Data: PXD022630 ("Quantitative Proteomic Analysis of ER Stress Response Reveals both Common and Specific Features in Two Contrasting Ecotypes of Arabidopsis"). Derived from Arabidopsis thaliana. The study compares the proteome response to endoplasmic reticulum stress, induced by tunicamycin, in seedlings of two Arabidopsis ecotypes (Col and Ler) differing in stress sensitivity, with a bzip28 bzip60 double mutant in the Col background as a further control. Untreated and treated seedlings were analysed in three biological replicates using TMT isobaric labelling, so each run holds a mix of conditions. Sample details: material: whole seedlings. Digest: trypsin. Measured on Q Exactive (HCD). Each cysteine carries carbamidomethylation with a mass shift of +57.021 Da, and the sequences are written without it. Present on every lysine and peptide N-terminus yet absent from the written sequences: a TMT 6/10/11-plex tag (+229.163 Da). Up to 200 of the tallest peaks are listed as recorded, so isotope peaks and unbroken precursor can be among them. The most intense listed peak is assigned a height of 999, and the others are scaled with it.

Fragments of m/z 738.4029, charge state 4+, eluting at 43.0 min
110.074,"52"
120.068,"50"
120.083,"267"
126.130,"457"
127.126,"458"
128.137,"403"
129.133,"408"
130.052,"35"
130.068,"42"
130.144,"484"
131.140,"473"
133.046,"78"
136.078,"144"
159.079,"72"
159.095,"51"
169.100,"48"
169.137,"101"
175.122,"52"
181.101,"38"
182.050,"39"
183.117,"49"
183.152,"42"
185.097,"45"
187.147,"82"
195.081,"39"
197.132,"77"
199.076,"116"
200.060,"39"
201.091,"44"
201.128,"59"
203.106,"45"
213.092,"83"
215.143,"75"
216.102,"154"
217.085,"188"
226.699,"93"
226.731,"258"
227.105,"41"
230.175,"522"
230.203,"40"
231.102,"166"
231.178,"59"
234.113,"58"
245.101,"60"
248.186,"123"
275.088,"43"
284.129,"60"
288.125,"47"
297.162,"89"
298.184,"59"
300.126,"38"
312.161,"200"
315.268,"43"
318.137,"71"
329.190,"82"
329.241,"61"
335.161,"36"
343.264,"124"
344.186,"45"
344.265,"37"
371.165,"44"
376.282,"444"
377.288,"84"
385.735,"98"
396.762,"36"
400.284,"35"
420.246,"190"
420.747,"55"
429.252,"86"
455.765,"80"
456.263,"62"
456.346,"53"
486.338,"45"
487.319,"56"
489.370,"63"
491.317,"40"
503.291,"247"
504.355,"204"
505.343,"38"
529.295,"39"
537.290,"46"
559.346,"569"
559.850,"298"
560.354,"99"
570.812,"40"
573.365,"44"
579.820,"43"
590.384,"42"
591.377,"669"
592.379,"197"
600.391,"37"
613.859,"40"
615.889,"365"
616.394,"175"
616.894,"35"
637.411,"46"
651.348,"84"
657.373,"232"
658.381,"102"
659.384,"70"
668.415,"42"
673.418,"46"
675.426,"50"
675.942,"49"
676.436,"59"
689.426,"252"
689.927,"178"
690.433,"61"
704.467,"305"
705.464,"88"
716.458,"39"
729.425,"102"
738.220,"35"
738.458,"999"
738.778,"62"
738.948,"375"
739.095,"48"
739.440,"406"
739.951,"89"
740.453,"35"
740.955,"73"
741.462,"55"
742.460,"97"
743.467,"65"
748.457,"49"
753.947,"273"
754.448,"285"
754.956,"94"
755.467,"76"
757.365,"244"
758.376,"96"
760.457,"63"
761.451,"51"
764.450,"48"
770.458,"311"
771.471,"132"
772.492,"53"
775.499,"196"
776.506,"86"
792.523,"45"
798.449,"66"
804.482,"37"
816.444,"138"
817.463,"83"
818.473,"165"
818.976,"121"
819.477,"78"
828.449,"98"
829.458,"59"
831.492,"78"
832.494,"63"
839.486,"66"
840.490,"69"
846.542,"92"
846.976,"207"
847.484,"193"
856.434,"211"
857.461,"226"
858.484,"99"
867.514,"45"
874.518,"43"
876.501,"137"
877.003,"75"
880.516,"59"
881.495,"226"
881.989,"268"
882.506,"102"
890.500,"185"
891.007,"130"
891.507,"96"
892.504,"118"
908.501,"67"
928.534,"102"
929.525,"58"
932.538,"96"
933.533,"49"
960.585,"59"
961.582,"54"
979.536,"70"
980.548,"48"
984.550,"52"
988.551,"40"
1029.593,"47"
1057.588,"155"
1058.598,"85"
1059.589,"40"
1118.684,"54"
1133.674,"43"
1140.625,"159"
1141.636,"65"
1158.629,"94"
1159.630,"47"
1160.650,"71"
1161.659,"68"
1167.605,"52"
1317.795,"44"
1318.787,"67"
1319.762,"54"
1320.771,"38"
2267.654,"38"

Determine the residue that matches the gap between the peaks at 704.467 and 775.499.
A residue mass of 71.037, that of alanine (A), matches the observed gap of 71.032.

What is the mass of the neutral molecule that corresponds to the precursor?
The m/z less the proton mass (1.00728), all multiplied by 4, is 2949.582 Da.

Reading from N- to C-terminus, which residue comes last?
Lysine [K].

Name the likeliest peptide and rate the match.
LCPGISAETITELTDCNAALSQK [high]

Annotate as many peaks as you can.
126.13 (reporter ion), 127.13 (reporter ion), 128.14 (reporter ion), 129.13 (reporter ion), 130.14 (reporter ion), 131.14 (reporter ion), 133.05 (Imm-C(cam)), 230.18 (intact tag), 231.18 (intact tag iso1), 288.13 (int SAE), 315.27 (a_1), 329.19 (int LSQ), 343.26 (b_1), 344.19 (int ETI), 344.27 (b_1 iso1), 376.28 (y_1), 377.29 (y_1 iso1), 486.34 (y_2-H2O), 487.32 (y_2-NH3), 503.29 (b_2), 504.36 (y_2), 573.37 (y_3-H2O), 591.38 (y_3), 592.38 (y_3 iso1), 657.37 (b_4), 658.38 (b_4 iso1), 659.38 (b_4 iso2), 704.47 (y_4), 705.46 (y_4 iso1), 742.46 (a_5), 743.47 (a_5 iso1), 770.46 (b_5), 771.47 (b_5 iso1), 775.50 (y_5), 776.51 (y_5 iso1), 839.49 (b_6-H2O), 840.49 (b_6-H2O iso1), 846.54 (y_6), 928.53 (b_7), 929.53 (b_7 iso1), 960.59 (y_7), 961.58 (y_7 iso1), 1029.59 (a_8), 1057.59 (b_8), 1058.60 (b_8 iso1), 1059.59 (b_8 iso2), 1140.63 (b_9-H2O), 1141.64 (b_9-H2O iso1), 1158.63 (b_9), 1159.63 (b_9 iso1), 1167.61 (y_20-NH3++)

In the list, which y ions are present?
y1, y2, y3, y4, y5, y6 and y7.